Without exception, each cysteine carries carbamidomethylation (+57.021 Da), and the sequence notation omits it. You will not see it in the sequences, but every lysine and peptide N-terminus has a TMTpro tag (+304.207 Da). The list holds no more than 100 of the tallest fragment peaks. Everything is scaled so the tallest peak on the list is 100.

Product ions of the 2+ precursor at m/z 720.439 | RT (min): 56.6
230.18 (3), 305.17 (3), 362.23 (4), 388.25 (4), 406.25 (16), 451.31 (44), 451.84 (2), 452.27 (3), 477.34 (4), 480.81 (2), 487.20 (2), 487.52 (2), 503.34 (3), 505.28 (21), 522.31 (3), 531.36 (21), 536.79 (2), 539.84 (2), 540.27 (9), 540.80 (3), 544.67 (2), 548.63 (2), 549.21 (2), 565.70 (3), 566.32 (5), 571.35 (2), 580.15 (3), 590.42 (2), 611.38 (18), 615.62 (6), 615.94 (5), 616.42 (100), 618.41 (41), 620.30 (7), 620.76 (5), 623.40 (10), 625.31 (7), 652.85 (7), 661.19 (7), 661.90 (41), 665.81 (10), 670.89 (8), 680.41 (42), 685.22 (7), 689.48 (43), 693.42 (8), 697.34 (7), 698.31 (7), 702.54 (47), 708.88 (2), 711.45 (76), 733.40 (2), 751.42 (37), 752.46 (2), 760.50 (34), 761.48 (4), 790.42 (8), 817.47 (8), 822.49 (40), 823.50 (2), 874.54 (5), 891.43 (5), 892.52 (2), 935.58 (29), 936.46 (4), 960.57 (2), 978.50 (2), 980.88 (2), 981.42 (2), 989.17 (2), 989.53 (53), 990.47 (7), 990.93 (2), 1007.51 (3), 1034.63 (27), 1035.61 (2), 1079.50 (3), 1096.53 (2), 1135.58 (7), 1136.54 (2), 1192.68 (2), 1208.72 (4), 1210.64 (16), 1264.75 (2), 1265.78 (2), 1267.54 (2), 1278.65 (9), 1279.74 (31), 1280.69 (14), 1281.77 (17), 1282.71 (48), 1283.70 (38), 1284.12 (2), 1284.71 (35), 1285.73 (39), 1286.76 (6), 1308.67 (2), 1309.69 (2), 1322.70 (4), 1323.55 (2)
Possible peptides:
#1 TVLAAGGDK: 99%
Share of listed intensity explained: 44%
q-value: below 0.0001
Protein match: Glucose/Sorbosone dehydrogenase domain-containing protein (KY5_5667c, A0A291QGX3)
Species: Streptomyces formicae
Annotated peaks: y1 (451.31), y2 (566.32), y3 (623.40), y4 (680.41), y5 (751.42), y6 (822.49), y7 (935.58), y8 (1034.63), b1 (406.25), b2 (505.28), b3 (618.41), b4 (689.48), b5 (760.50), b6 (817.47), b7 (874.54), b8 (989.53), y5-H2O (733.40), a2 (477.34), a3 (590.42), precursor-H2O²⁺ (711.45), y5 iso1 (752.46), b5 iso1 (761.48), y6 iso1 (823.50), y7 iso1 (936.46), b8 iso1 (990.47), y8 iso1 (1035.61)

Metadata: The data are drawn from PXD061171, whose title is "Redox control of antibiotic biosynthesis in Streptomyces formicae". The sample is from Streptomyces formicae. Sample conditions: material: whole-cell biomass; medium: SFM agar; time: 5 days growth. enzyme=trypsin. The spectra come from Orbitrap Eclipse, and fragmentation was by CID. MS2 resolution: low (0.5 m/z tolerance).